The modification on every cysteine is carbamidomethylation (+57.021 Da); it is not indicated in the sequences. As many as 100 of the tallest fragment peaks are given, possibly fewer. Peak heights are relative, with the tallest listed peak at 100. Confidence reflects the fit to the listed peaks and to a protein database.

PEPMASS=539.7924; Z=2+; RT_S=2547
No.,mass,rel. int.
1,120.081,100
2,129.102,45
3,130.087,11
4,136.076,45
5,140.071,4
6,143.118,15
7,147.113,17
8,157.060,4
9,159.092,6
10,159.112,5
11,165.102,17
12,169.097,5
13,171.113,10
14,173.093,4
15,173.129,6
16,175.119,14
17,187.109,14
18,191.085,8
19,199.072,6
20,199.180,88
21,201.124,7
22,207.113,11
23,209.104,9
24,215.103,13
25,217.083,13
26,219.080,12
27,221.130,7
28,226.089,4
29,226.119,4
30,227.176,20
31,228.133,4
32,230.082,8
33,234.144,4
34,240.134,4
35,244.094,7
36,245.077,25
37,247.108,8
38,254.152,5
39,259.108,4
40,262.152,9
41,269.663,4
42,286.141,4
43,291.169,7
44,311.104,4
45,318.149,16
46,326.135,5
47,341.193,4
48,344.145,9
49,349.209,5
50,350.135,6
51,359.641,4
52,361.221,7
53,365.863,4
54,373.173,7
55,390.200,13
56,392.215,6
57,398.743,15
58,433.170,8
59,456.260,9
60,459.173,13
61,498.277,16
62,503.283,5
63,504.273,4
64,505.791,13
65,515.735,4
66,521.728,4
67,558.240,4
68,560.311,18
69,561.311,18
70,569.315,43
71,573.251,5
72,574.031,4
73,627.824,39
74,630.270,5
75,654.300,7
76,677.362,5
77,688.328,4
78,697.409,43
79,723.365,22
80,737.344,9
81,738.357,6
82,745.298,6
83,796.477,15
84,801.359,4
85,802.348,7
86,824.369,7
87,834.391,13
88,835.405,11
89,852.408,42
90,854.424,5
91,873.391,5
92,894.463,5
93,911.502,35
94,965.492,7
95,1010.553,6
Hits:
- LLEYGLNEK | 99%
Molecular formula: C49H79N11O16; Monoisotopic mass: 1077.5706 Da; Precursor error: -0.4 ppm; Share of listed intensity explained: 30%; Bond coverage: 7 of 8; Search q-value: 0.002; Neutral mass: 1077.570 Da; Residues the ladder does not order: N7-E8
Fragment matches:
m/z 129.102: y1-H2O
m/z 130.087: y1-NH3
m/z 136.076: immonium Y
m/z 147.113: y1
m/z 199.180: a2
m/z 227.176: b2
m/z 350.135: internal EYG
m/z 373.173: y3-NH3
m/z 390.200: y3
m/z 503.283: y4
m/z 560.311: y5
m/z 723.365: y6
m/z 834.391: y7-H2O
m/z 852.408: y7
m/z 965.492: y8

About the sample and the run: Protein cleavage by trypsin. Data were collected on Q Exactive HF.